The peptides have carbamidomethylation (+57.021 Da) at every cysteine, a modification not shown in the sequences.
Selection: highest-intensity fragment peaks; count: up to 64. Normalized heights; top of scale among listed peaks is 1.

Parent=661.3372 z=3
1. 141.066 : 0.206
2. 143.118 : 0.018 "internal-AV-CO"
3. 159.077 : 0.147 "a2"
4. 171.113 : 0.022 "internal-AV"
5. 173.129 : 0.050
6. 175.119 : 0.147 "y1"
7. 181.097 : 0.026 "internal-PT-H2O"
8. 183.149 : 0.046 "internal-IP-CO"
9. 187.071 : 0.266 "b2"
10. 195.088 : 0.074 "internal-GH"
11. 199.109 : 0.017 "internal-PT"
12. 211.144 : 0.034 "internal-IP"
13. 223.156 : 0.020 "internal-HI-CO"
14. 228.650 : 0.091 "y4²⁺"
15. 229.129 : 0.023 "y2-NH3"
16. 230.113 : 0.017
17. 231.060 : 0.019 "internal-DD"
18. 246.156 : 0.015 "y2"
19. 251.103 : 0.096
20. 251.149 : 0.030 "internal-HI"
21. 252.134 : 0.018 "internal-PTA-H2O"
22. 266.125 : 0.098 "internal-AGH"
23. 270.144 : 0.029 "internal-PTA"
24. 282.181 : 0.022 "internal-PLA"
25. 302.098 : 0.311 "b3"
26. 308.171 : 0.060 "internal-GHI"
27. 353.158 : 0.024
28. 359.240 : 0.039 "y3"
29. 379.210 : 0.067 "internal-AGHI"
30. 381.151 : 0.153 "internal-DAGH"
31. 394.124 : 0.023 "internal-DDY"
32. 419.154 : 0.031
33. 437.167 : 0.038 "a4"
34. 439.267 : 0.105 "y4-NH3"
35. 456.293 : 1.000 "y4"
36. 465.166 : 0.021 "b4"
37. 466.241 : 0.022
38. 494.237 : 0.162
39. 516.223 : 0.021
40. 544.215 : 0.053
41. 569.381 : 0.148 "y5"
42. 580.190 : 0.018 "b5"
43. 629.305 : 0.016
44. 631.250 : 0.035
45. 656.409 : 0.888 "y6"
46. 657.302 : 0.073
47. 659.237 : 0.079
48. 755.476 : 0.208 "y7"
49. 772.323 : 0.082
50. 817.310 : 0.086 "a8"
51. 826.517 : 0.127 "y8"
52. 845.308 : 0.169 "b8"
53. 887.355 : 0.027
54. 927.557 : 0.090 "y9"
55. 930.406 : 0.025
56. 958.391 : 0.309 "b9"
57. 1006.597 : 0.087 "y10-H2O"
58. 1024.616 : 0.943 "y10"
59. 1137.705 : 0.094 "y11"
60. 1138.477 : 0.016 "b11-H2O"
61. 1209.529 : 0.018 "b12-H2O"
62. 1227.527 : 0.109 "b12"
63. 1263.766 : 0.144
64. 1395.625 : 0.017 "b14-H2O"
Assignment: ADDYDAGHIPTAVSLPLAR
Assignment confidence: firm
PTMs: none
Precursor error: -0.4 ppm
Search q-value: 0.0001
Protein: Putative rhodanese sulfurtransferase (NVIE_025130, A0A060HUL3)
Order taken from the database: A1-D2, A6-H8

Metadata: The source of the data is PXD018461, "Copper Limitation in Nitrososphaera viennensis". Taxonomy: Nitrososphaera viennensis EN76. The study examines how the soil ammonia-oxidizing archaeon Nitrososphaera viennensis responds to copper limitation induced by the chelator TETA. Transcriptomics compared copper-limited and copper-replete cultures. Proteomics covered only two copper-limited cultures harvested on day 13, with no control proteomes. The sample: strain: EN76; material: cells; treatment: copper limitation (TETA chelator); time: 13 days; extract: TRIzol protein extract. The digestion used trypsin. These spectra were measured on Q Exactive Plus. The software merged each recognised isotope cluster into one peak at charge 1.